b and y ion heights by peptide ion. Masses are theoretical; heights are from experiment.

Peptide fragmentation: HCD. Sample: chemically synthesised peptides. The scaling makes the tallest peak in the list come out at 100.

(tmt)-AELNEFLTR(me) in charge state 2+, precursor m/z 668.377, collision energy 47
189.135	100	y1
290.182	9	y2
301.207	42	b1
403.266	9	y3
430.250	82	b2
543.334	38	b3
550.335	14	y4
657.377	56	b4
679.377	4	y5
786.419	55	b5
793.420	3	y6
906.504	7	y7
933.488	10	b6
1035.547	2	y8

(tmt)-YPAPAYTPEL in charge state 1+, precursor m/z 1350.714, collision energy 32
358.197	30	y3
393.234	100	b1
459.245	14	y4
490.286	23	b2
561.323	84	b3
622.308	1	y5
658.376	3	b4
729.413	42	b5
790.398	18	y7
861.435	2	y8
892.477	52	b6
958.488	17	y9
993.524	46	b7
1219.620	5	b9

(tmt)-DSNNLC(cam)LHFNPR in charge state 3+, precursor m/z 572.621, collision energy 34
175.119	13	y1
272.172	17	y2
335.675	37	y5 2+
345.197	9	b1
386.215	19	y3
392.217	8	y6 2+
432.229	9	b2
472.232	11	y7 2+
528.774	4	y8 2+
533.283	71	y4
546.272	42	b3
592.290	12	b8 2+
660.315	100	b4
670.342	84	y5
722.846	8	b10 2+
773.399	42	b5
783.426	50	y6
933.430	29	b6
943.457	45	y7
1046.514	19	b7
1056.541	4	y8

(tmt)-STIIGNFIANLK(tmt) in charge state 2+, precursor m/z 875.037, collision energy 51
317.202	60	b1
376.276	21	y1
418.250	100	b2
489.360	8	y2
531.334	49	b3
603.403	4	y3
644.418	17	b4
674.440	4	y4
701.440	17	b5
815.482	19	b6
962.551	4	b7

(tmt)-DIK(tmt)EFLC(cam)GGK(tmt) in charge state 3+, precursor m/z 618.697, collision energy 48
345.197	100	b1
376.276	16	y1
408.273	11	b3 2+
433.297	15	y2
458.281	25	b2
472.794	24	b4 2+
490.319	32	y3
546.329	13	b5 2+
602.871	3	b6 2+
650.349	30	y4
763.433	10	y5
815.539	3	b3
910.502	9	y6
944.582	3	b4
1039.544	4	y7

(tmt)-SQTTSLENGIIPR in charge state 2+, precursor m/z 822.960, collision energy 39
175.119	41	y1
272.172	100	y2
317.202	66	b1
385.256	22	y3
445.261	44	b2
498.340	6	y4
546.308	34	b3
555.361	22	y5
647.356	31	b4
669.404	62	y6
734.388	53	b5
798.447	19	y7
847.472	38	b6
911.531	16	y8
976.515	34	b7
998.563	34	y9
1090.558	19	b8
1099.611	31	y10
1147.579	81	b9
1200.658	31	y11
1260.663	31	b10
1328.717	25	y12
1373.747	9	b11
1470.800	12	b12

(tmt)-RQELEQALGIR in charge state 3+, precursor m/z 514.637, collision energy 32
175.119	69	y1
193.639	9	b1 2+
257.669	10	b2 2+
288.203	4	y2
322.190	51	b3 2+
329.206	3	y6 2+
345.224	30	y3
378.732	13	b4 2+
386.271	6	b1
443.253	55	b5 2+
450.269	3	y8 2+
458.309	32	y4
507.283	54	b6 2+
529.346	46	y5
542.801	56	b7 2+
599.343	33	b8 2+
627.854	100	b9 2+
643.372	3	b3
657.404	56	y6
684.396	27	b10 2+
786.447	25	y7
885.499	6	b5
899.531	19	y8
1013.558	3	b6
1028.573	6	y9
1084.595	6	b7
1156.632	4	y10
1254.700	9	b9